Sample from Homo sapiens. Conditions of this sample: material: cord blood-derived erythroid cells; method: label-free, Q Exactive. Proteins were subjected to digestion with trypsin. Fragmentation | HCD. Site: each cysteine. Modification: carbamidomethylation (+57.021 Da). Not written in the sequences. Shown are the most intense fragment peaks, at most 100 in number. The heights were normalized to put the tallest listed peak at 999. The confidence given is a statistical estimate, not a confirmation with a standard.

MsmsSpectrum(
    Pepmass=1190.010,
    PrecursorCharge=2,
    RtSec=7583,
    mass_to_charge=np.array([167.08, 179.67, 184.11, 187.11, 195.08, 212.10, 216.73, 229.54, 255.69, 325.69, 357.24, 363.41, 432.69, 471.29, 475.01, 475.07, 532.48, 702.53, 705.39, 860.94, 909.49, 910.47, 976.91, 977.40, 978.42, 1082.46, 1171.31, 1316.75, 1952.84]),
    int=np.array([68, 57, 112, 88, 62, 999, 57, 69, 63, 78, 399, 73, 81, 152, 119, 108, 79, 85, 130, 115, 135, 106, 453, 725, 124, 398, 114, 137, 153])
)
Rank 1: DVPNPNQDDDDDEGFSFNPLK with an M+1 precursor
Match confidence: good
Formula: C101H144N26O41
Monoisotopic mass: 2376.9982 Da
Explained intensity: 70%
Bonds covered: 6 of 20
Source protein: Nuclear cap-binding protein subunit 1 (NCBP1, Q09161)
Residues: 523-543
Residues whose order the peaks leave open: D1-V2, P3-N4, P5-E13, G14-F15, S16-F17, P19-K21
Peak identities:
int. PN-CO: 184.11
a(2): 187.11
int. PN: 212.10
y(3): 357.24
y(4): 471.29
y(6): 705.39
y(8): 909.49
y(17)^2: 976.91
b(9)-H2O: 977.40
y(19)^2: 1082.46
y(17): 1952.84